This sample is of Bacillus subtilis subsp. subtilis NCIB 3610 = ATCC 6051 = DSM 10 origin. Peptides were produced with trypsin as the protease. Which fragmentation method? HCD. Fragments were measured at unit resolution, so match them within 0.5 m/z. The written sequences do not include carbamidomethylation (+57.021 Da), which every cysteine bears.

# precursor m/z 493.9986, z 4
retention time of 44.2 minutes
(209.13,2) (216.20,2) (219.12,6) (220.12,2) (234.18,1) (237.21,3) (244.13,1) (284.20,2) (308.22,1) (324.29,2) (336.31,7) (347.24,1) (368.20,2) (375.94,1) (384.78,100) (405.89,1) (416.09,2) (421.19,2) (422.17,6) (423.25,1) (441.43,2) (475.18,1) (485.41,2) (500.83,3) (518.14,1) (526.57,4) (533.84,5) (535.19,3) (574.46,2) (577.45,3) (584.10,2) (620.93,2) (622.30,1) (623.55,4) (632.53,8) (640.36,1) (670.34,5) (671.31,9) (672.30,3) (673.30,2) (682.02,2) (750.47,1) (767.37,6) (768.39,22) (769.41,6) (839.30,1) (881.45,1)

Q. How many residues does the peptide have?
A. 17 residues long.

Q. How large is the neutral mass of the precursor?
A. In daltons, 1971.965, from (m/z − 1.00728) × 4.

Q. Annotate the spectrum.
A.
422.17,y11^3+
500.83,y13^3+
533.84,y14^3+
577.45,y15^3+
632.53,y11^2+
682.02,y12^2+

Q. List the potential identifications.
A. NEMVHVPDGIAHFLEHK 99%

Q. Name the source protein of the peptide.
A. Uncharacterized zinc protease YmfH (ymfH, O31766), residues 57 to 73.

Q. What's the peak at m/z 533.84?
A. m/z 533.84: y14^3+, the last 14 residues (VHVPDGIAHFLEHK), charge 3+.

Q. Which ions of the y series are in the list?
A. y11, y12, y13, y14 and y15.

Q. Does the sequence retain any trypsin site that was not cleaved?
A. No, none.